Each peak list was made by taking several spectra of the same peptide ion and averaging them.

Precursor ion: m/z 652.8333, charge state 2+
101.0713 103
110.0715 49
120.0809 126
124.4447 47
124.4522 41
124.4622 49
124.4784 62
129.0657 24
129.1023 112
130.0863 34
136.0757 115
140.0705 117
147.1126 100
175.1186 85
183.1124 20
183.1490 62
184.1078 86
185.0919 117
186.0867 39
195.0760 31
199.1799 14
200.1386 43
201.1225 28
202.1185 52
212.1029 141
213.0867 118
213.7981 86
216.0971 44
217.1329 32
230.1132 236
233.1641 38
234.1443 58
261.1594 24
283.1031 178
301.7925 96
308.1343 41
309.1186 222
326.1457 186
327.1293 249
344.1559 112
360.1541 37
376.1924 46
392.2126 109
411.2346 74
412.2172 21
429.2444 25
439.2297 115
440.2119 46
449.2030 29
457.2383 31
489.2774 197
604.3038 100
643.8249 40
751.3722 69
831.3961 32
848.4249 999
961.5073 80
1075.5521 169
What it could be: {"QTNLPFDLNSR": "99%"}
PTMs: none
Monoisotopic mass: 1303.6521 Da
Explained intensity: 61%
Bonds covered: 8 of 10
Order not shown by the fragments: Q1-T2, N9-S10
What each peak is: a1+ 101.0713, imm(F) 120.0809, y1+ 175.1186, a2+ 202.1185, b2-H2O+ 212.1029, b2-NH3+ 213.0867, internal-TN 216.0971, b2+ 230.1132, b3-H2O+ 326.1457, b3-NH3+ 327.1293, b3+ 344.1559, internal-PFD 360.1541, y3+ 376.1924, a4+ 429.2444, b4-H2O+ 439.2297, b4-NH3+ 440.2119, b4+ 457.2383, y4+ 489.2774, y5+ 604.3038, parent-H2O++ 643.8249, y6+ 751.3722, y7-NH3+ 831.3961, y7+ 848.4249, y8+ 961.5073, y9+ 1075.5521

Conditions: Sample: Escherichia coli. Precursor fragmentation: HCD.